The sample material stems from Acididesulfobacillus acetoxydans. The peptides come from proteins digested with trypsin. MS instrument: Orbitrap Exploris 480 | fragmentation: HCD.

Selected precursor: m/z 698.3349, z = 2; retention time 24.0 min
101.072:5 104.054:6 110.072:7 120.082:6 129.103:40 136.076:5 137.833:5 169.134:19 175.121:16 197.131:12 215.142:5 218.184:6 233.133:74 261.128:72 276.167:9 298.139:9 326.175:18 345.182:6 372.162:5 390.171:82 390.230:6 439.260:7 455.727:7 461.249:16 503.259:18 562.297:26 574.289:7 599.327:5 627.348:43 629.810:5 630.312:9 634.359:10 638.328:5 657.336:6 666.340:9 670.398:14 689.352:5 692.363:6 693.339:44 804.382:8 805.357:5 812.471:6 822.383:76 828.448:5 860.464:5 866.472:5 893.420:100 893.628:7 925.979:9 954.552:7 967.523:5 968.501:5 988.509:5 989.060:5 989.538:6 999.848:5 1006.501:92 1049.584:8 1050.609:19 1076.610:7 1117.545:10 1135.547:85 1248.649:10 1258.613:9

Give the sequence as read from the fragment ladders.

Neutral mass 1394.655 Da (precursor m/z 698.3349, 2+).

The y series goes from the C-terminus, and its starting value is water plus a proton (19.018):
y1 175.121: +156.103 = R
y2 276.167: +101.046 = T
y4 461.249: +185.082 = possibly A + N, or G + Q (order not shown)
y5 562.297: +101.048 = T
y6 693.339: +131.042 = M
y7 822.383: +129.044 = E
y8 893.420: +71.037 = A
y9 1006.501: +113.081 = L/I
y10 1135.547: +129.046 = E
Step from the last y ion to MH+: 260.12 = possibly L/I + M(+15.99), or P + Y (order not shown)

b series, N-terminal end first, starting from the mass of a proton (1.007):
b2 261.128: +260.121 = possibly L/I + M(+15.99), or P + Y (order not shown)
b3 390.171: +129.043 = E
b4 503.259: +113.088 = L/I
b5 574.289: +71.030 = A

Putting the steps together: [260.121 Da]ELAEMT[185.082 Da]TR. This is not a full sequence. Leu and Ile weigh the same, so both are written L.

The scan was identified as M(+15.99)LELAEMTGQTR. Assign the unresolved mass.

Gap 260.121 -> M(+15.99)L (260.119)
Gap 185.082 -> GQ (185.080)
Calculated mass 1394.653 Da; observed 1394.655 Da.

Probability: 0.99
Labelled peaks: y1 175.121, y2 276.167, y4 461.249, y5 562.297, y6 693.339, y7 822.383, y8 893.420, y9 1006.501, y10 1135.547, b2 261.128, b3 390.171, b4 503.259, b5 574.289, y7-17 805.357, y10-18 1117.545, b2-64 197.131, b3-64 326.175, b3-18 372.162, b4-64 439.260, a2 233.133, p-64^2 666.340, immonium Q 101.072, immonium M 104.054